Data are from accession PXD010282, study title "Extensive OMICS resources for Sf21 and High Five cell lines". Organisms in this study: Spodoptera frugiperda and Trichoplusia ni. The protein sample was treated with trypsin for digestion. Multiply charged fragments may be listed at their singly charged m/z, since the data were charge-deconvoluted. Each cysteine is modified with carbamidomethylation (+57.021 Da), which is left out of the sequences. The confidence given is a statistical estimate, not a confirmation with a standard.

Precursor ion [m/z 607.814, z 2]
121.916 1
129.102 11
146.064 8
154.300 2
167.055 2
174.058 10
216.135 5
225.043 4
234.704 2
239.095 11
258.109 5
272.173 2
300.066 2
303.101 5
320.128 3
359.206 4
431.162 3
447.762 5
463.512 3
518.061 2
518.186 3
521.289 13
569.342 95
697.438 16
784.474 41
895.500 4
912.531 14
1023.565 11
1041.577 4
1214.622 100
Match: (ac)-MEQSKPISPR, probability 0.99
Chemical formula: C51H87N15O17S; Calculated mass: 1213.6125 Da; Intensity explained: 89%; Backbone bonds with an ion: 7 of 9; Protein's organism: Trichoplusia ni; Observed mass: 1213.613 Da; Order not fixed by the main ion series: P6-I7, P9-R10
Labelled peaks:
ion	m/z
y2	272.173
y3	359.206
y5	569.342
y6	697.438
y7	784.474
y8	912.531
y9	1041.577
y9(2+)	521.289
b1	174.058
b2	303.101
b3	431.162
b4	518.186
y8-NH3	895.500
y8-H2O(2+)	447.762
y9-H2O	1023.565
a1	146.064
prec	1214.622
int(SK)	216.135
int(EQ)	258.109